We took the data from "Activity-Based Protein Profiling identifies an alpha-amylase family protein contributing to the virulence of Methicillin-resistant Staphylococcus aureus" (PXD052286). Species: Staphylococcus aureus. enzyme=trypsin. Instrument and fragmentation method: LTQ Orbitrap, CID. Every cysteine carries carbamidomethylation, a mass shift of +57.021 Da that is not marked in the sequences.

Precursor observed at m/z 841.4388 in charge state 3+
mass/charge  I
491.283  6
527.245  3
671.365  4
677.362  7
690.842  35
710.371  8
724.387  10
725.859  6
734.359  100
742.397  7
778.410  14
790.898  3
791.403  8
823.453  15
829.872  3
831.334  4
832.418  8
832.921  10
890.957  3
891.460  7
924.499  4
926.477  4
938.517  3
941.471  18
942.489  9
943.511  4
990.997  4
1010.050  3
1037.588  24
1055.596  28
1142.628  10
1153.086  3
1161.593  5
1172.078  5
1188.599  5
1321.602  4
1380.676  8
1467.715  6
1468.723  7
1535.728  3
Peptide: SLLDIEAVTLSPNDLYTWSSGIK
Conf.: almost certain
Modified residues: none | Theoretical neutral mass: 2521.2952 Da | Taxon: Staphylococcus aureus | Order not shown by the fragments: S1-L2, L3-I5, V8-T9, P12-L15, S19-K23
Peaks accounted for:
* 491.283 = y5
* 677.362 = y6
* 778.410 = y7
* 941.471 = y8
* 1380.676 = y12
* 690.842 = y12++
* 1467.715 = y13
* 734.359 = y13++
* 790.898 = y14++
* 890.957 = y16++
* 926.477 = y17++
* 990.997 = y18++
* 1161.593 = y21++
* 671.365 = b6
* 742.397 = b7
* 1055.596 = b10
* 1142.628 = b11
* 832.418 = y15-H2O++
* 1153.086 = y21-NH3++
* 724.387 = b7-H2O
* 823.453 = b8-H2O
* 924.499 = b9-H2O
* 1037.588 = b10-H2O
* 832.921 = y15-H2O++ M+1
* 1468.723 = y13 M+1